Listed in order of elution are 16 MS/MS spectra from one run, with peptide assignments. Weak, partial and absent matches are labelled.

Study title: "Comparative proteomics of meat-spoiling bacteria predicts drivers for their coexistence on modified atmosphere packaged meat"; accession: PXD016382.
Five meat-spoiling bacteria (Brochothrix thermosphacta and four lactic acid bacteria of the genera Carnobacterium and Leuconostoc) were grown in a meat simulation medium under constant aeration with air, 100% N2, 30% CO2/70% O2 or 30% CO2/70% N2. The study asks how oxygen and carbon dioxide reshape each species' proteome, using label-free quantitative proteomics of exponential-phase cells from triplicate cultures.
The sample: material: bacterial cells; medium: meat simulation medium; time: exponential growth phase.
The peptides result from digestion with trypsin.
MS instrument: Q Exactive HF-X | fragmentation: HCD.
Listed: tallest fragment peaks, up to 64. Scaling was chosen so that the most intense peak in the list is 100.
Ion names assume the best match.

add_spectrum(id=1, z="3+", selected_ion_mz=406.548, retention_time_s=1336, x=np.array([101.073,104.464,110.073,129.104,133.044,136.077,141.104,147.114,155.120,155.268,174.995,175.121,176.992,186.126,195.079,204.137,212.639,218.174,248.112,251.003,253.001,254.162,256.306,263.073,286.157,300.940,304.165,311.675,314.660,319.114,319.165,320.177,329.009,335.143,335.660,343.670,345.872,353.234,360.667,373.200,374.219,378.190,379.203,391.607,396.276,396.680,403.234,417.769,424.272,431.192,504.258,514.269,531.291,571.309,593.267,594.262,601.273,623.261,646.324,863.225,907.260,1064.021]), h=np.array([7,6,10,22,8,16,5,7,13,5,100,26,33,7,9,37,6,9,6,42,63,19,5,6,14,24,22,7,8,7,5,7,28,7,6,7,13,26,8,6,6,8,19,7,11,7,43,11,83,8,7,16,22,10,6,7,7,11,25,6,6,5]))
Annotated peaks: 175.12 y1, 304.17 y2, 403.23 y3, 531.29 y4, 646.32 y5, 254.16 b2, 353.23 b3, 424.27 b4, 212.64 b4++, 571.31 b5, 286.16 b5++, 343.67 b6++, 514.27 y4-NH3, 314.66 y5-H2O++, 396.28 a4, 101.07 immonium Q
Peptide candidates: {"RPVAM[+15.9949]DQVER at M+1": 0.99}

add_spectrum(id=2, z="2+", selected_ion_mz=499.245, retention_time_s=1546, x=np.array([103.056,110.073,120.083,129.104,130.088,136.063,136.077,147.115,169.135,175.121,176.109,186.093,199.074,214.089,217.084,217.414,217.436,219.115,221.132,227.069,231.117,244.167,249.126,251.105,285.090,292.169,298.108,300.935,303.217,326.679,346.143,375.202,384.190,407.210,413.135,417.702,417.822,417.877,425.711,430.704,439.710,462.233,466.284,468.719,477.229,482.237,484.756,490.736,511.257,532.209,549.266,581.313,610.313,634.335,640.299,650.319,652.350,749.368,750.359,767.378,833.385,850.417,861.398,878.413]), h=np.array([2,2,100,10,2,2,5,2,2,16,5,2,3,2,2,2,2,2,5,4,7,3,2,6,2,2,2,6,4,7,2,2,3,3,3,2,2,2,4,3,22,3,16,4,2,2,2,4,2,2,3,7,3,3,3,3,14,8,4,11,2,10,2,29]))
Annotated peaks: 175.12 y1, 303.22 y2, 466.28 y3, 581.31 y4, 652.35 y5, 326.68 y5++, 767.38 y6, 384.19 y6++, 850.42 y7, 425.71 y7++, 231.12 b2, 346.14 b3, 532.21 b5, 634.34 y5-H2O, 749.37 y6-H2O, 750.36 y6-NH3, 833.39 y7-NH3, 490.74 precursor-NH3++, 199.07 internal T[-18.0106]D, 292.17 internal YK, 120.08 immonium F, 136.08 immonium Y
Peptide candidates: {"FT[-18.0106]DADYKR": 0.85, "another sequence or form": 0.15}

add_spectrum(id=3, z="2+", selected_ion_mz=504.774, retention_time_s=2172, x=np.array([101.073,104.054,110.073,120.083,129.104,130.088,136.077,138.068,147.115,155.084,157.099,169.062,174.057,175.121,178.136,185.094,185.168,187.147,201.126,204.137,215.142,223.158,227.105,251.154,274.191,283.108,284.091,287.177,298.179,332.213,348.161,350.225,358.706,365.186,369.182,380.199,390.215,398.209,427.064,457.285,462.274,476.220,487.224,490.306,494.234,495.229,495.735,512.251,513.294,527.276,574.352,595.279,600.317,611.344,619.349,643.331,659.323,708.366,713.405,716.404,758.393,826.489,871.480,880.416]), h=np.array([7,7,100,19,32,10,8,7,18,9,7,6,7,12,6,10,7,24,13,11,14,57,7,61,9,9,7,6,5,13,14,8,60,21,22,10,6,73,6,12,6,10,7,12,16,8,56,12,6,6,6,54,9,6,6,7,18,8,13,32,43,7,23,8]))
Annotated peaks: 147.12 y1, 204.14 y2, 398.21 y4, 512.25 y5, 659.32 y6, 758.39 y7, 871.48 y8, 251.15 b2, 350.23 b3, 611.34 b5, 129.10 y1-H2O, 130.09 y1-NH3, 380.20 y4-H2O, 495.23 y5-NH3, 332.21 b3-H2O, 223.16 a2, 110.07 immonium H, 120.08 immonium F
Peptide candidates: {"HLVFNPN[-17.0265]GK": 0.75, "another sequence or form": 0.25}

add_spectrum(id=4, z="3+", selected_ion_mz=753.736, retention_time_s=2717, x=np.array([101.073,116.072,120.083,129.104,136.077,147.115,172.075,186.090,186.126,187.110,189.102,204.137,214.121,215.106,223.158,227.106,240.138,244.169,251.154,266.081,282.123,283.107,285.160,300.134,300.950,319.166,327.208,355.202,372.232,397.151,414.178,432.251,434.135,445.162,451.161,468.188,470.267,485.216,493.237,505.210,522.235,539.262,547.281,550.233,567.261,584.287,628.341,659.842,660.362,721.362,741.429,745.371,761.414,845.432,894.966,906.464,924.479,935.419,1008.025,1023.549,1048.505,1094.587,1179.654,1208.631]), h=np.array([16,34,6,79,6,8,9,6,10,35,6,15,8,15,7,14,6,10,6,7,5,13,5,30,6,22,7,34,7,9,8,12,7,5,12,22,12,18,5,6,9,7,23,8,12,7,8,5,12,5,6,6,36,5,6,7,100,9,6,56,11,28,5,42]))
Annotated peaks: 116.07 y1, 244.17 y2, 187.11 y3++, 470.27 y4, 215.11 b2, 445.16 b4, 935.42 b8, 1048.51 b9, 845.43 b15++, 894.97 b16++, 1008.03 b18++, 355.20 y3-H2O, 101.07 immonium Q, 136.08 immonium Y
Peptide candidates: {"DVDDYKAQIIDGKVEVPEKP at M+1": 0.90}

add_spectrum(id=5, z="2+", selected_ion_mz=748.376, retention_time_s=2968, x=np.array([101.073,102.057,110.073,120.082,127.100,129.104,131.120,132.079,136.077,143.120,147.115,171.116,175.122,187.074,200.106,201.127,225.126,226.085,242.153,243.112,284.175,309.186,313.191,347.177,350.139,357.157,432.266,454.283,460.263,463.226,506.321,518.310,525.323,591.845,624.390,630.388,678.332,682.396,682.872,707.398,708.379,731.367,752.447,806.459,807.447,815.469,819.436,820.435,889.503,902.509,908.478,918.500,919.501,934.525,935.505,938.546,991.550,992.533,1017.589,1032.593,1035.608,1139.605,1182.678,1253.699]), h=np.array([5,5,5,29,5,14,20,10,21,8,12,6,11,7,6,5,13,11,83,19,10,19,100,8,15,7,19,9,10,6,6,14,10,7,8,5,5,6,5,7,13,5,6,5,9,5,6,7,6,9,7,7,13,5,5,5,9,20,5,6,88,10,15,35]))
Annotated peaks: 175.12 y1, 506.32 y4, 708.38 y6, 807.45 y7, 935.51 y8, 992.53 y9, 1139.61 y10, 243.11 b2, 357.16 b3, 226.09 b2-NH3, 101.07 immonium Q, 120.08 immonium F
Peptide candidates: {"NQNFGQVSN[+0.9840]AFIR": 0.90}

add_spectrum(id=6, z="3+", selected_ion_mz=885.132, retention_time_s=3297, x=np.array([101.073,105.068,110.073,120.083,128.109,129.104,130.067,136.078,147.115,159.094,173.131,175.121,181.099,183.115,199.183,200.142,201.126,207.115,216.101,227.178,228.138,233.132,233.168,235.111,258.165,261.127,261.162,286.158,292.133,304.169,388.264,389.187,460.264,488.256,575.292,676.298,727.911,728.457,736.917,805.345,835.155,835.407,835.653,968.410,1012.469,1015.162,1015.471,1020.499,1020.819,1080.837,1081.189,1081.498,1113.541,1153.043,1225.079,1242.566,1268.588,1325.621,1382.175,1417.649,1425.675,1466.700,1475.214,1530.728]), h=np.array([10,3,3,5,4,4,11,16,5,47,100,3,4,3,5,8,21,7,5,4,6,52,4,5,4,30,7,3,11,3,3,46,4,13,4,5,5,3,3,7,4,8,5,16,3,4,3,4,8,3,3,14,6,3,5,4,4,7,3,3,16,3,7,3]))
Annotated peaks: 175.12 y1, 304.17 y2, 676.30 y5, 805.35 y6, 968.41 y7, 1081.50 y8, 261.16 b2, 736.92 b14++, 286.16 y2-H2O, 727.91 b14-H2O++, 233.17 a2, 120.08 immonium F, 136.08 immonium Y
Peptide candidates: {"FLVGTPIKEVTADTVIYEENEER at M+1": 0.90}

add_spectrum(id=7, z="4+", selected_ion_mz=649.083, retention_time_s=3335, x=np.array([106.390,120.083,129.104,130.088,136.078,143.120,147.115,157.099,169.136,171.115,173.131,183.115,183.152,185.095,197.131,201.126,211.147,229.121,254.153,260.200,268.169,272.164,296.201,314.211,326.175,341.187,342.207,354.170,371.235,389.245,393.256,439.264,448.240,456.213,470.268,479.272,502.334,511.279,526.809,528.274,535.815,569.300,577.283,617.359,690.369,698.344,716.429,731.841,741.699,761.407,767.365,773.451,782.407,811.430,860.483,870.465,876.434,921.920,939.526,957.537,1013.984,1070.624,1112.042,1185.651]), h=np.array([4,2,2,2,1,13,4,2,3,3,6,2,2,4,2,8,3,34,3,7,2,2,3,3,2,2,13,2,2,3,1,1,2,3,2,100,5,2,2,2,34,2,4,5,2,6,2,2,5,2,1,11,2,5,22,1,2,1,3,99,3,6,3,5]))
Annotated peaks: 448.24 y3, 577.28 y4, 690.37 y5, 761.41 y6, 876.43 y7, 921.92 y15++, 1013.98 y17++, 1112.04 y19++, 741.70 y19+++, 171.12 b2, 272.16 b3, 371.24 b4, 254.15 b3-H2O, 143.12 a2, 136.08 immonium Y
Peptide candidates: {"GITVPVALHLDHGDYEDALEC[+57.0215]IR": 0.90}
Cleavage: one end was not made by the enzyme

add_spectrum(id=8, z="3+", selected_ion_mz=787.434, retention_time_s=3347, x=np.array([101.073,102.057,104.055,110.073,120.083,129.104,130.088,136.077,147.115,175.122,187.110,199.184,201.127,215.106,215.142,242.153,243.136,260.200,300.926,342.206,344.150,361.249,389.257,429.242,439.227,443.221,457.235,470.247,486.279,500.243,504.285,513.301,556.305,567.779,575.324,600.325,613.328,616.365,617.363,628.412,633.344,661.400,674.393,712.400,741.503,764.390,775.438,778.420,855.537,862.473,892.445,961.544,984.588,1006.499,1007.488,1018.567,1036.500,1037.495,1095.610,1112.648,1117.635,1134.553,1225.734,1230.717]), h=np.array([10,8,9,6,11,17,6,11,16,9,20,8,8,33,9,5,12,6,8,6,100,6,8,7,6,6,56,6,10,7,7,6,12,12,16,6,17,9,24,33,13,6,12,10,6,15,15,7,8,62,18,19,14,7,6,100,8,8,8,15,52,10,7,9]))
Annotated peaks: 147.12 y1, 260.20 y2, 361.25 y3, 628.41 y6, 741.50 y7, 855.54 y8, 984.59 y9, 1112.65 y10, 1225.73 y11, 633.34 b5, 764.39 b6, 892.45 b7, 1006.50 b8, 1134.55 b9, 567.78 b9++, 129.10 y1-H2O, 130.09 y1-NH3, 1095.61 y10-NH3, 101.07 immonium Q, 102.06 immonium E, 104.06 immonium M, 120.08 immonium F
Peptide candidates: {"RSLEFMQNQLQENLPGLTIK at M+1": 0.99}

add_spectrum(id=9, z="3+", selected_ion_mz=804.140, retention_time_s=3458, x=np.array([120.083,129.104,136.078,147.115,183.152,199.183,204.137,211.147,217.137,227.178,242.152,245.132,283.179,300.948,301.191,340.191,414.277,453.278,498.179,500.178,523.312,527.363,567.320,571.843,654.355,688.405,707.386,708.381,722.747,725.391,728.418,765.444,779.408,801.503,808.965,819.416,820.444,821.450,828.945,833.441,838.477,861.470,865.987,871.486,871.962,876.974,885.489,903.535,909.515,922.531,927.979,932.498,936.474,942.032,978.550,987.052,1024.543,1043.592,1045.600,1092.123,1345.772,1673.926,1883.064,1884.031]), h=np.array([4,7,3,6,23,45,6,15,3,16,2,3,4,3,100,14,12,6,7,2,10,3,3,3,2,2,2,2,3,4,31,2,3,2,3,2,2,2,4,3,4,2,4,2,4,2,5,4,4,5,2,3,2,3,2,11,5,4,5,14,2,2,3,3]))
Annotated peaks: 147.12 y1, 204.14 y2, 301.19 y3, 414.28 y4, 527.36 y5, 903.54 y8, 1345.77 y12, 765.44 y14++, 808.97 y15++, 865.99 y16++, 922.53 y17++, 987.05 y18++, 1043.59 y19++, 1092.12 y20++, 728.42 y20+++, 227.18 b2, 1883.06 b17, 942.03 b17++, 129.10 y1-H2O, 283.18 y3-H2O, 571.84 y10-NH3++, 199.18 a2, 183.15 internal IP-CO, 211.15 internal IP, 340.19 internal PLE, 453.28 internal IPLE, 567.32 internal PLELN, 654.36 internal PLELNS, 136.08 immonium Y
Peptide candidates: {"IIPLELNSALADQKYNVIIPGK at M+1": 0.99}

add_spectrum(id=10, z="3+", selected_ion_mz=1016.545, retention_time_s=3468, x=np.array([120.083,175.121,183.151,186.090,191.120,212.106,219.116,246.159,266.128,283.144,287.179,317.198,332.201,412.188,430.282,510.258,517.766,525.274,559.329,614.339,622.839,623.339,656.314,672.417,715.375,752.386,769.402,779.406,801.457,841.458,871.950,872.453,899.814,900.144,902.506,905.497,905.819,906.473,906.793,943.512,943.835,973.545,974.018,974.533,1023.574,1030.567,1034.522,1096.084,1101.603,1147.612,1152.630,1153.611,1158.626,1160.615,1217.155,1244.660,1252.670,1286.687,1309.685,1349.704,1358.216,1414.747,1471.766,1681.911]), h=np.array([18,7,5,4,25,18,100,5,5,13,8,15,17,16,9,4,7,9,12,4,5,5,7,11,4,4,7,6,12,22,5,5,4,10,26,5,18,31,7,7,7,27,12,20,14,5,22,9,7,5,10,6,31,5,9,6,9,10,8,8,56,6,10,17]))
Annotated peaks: 175.12 y1, 246.16 y2, 317.20 y3, 430.28 y4, 559.33 y5, 672.42 y6, 801.46 y7, 902.51 y8, 973.55 y9, 1101.60 y10, 1158.63 y11, 1286.69 y12, 1414.75 y14, 1471.77 y15, 1681.91 y17, 841.46 y17++, 905.50 y18++, 974.02 y19++, 1030.57 y20++, 1096.08 y21++, 1152.63 y22++, 1217.16 y23++, 1252.67 y24++, 1309.69 y25++, 1358.22 y26++, 905.82 y26+++, 943.51 y27+++, 219.12 b2, 332.20 b3, 614.34 b6, 1244.66 b24++, 1349.70 y26-NH3++, 872.45 b17-NH3++, 191.12 a2, 186.09 internal NA, 212.11 internal PN, 266.13 internal HQ, 283.14 internal PNA, 412.19 internal PNAE, 510.26 internal MIHQ, 525.27 internal PNAEI, 656.31 internal PNAEIM, 120.08 immonium F
Peptide candidates: {"FALPNAEIMIHQPLGGAQGQATEIEIAAR at M+1": 0.99}

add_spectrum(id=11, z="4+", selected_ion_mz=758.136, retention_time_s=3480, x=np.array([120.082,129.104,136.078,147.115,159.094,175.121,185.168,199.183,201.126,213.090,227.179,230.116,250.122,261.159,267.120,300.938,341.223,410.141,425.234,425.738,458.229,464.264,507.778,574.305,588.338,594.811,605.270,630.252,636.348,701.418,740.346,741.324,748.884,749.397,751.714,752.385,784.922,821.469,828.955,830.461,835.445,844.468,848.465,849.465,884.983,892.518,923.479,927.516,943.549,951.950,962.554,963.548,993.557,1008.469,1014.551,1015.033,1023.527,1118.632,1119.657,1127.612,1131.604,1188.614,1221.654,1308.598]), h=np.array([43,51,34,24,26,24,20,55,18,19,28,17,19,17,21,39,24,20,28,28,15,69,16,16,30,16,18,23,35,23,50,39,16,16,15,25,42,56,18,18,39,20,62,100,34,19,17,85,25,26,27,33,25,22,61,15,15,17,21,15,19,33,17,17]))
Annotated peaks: 175.12 y1, 588.34 y4, 701.42 y5, 830.46 y6, 927.52 y7, 464.26 y7++, 1014.55 y8, 507.78 y8++, 828.96 y14++, 213.09 b2, 951.95 b19++, 120.08 immonium F, 136.08 immonium Y, 159.09 immonium W
Peptide candidates: {"PDGTGMGGESIWGKPFGVEISPELYHIR": 0.90}
Cleavage: one end was not made by the enzyme

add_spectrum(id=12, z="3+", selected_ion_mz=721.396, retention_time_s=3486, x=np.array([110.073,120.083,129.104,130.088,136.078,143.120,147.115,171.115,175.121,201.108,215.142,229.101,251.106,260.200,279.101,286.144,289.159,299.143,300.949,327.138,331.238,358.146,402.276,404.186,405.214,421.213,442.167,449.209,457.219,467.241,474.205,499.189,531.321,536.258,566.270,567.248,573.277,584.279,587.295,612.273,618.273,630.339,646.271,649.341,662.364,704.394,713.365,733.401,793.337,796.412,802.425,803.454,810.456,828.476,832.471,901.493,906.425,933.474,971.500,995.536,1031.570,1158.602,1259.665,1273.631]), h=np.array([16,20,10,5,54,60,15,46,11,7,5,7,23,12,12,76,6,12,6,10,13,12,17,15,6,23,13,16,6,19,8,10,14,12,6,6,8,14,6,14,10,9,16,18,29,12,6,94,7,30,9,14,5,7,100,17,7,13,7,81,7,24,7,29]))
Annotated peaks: 147.12 y1, 704.39 y6, 803.45 y7, 1031.57 y9, 1259.67 y11, 630.34 y11++, 802.43 b7, 901.49 b8, 129.10 y1-H2O, 130.09 y1-NH3, 713.37 b6-H2O
Peptide candidates: {"KTQLMEAVPMEVVSIDLEK at M+2": 0.75, "another sequence or form": 0.25}

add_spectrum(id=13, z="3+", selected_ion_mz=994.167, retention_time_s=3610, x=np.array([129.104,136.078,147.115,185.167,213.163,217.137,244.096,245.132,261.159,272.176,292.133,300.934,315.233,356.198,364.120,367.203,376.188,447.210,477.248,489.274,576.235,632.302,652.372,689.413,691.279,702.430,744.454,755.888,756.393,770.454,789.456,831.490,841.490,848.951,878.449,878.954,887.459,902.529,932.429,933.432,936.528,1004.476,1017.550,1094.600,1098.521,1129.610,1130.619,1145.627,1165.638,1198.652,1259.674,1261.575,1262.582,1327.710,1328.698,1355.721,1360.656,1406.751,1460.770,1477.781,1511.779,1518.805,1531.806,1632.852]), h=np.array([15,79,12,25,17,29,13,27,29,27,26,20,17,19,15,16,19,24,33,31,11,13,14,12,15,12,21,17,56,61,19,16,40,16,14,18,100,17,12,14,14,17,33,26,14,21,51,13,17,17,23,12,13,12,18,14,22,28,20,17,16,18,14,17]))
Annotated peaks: 147.12 y1, 702.43 y8, 789.46 y9, 936.53 y10, 1094.60 y12, 1165.64 y13, 1328.70 y14, 1098.52 b8, 1261.58 b9, 1360.66 b10, 129.10 y1-H2O, 136.08 immonium Y, 1262.58 b9 13C
Peptide candidates: {"IPHFYYNYYVYQYATGFSAASALAAK at M+1": 0.90}

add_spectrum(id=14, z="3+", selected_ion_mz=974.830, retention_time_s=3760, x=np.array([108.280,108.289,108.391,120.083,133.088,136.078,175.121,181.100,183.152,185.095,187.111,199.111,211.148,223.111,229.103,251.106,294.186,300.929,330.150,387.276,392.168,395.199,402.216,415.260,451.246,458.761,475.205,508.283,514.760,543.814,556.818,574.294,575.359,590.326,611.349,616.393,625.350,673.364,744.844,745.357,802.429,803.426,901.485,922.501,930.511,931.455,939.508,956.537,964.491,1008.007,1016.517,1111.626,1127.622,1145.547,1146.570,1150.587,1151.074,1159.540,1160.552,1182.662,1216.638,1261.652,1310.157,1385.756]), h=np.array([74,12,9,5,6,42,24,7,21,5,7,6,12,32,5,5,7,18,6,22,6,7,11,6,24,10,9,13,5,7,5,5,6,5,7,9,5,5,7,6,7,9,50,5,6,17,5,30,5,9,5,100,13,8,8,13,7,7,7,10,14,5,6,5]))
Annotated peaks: 175.12 y1, 575.36 y5, 901.49 y8, 451.25 y8++, 1111.63 y10, 1182.66 y11, 673.36 b6, 1145.55 b10, 395.20 b4-H2O, 508.28 b5-H2O, 187.11 a2, 392.17 internal PMY, 574.29 internal PTIFD, 120.08 immonium F, 136.08 immonium Y
Peptide candidates: {"DVPTIFDEVEPMYTTAPIPNDTVTVR at M+2": 0.90}

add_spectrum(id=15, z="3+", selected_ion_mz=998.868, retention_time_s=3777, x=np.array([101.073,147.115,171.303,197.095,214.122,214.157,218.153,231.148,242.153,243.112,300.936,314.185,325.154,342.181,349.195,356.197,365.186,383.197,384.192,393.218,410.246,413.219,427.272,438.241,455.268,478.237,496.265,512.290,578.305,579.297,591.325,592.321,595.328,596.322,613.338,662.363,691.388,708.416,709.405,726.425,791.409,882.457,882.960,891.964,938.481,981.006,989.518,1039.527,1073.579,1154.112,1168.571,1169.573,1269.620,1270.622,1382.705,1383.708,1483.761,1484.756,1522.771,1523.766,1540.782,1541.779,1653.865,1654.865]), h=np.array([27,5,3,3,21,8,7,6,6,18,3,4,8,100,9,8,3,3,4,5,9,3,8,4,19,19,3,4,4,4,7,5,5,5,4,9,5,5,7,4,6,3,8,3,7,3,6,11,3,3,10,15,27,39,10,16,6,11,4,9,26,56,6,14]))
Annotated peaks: 147.12 y1, 1073.58 y11
Peptide candidates: {"VGVSTGSVFSVLSFDTVTHPDTAGMVAAIK at M+1": 0.45, "another sequence or form": 0.55}

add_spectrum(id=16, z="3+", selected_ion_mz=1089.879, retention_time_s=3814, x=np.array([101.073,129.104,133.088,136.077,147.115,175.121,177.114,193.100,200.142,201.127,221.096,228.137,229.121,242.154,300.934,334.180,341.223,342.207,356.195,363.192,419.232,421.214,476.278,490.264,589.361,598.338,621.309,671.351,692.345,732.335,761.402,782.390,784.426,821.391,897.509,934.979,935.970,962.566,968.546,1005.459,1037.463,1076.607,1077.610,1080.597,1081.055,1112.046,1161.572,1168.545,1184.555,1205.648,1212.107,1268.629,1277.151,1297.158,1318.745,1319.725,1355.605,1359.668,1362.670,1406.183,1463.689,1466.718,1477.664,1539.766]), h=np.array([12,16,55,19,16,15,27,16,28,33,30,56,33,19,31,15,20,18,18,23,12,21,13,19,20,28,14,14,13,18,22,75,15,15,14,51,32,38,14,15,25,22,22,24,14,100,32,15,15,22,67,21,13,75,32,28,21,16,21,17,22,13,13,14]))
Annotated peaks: 147.12 y1, 490.26 y4, 621.31 y5, 692.35 y6, 821.39 y7, 1037.46 y9, 1184.56 y10, 1355.61 y12, 1362.67 y24++, 1406.18 y25++, 228.14 b2, 356.20 b3, 671.35 b6, 784.43 b7, 897.51 b8, 968.55 b9, 129.10 y1-H2O, 200.14 a2, 101.07 immonium Q
Peptide candidates: {"VQQVSEIIALQLAEMQEGNFSEEAMNQTK at M+2": 0.95}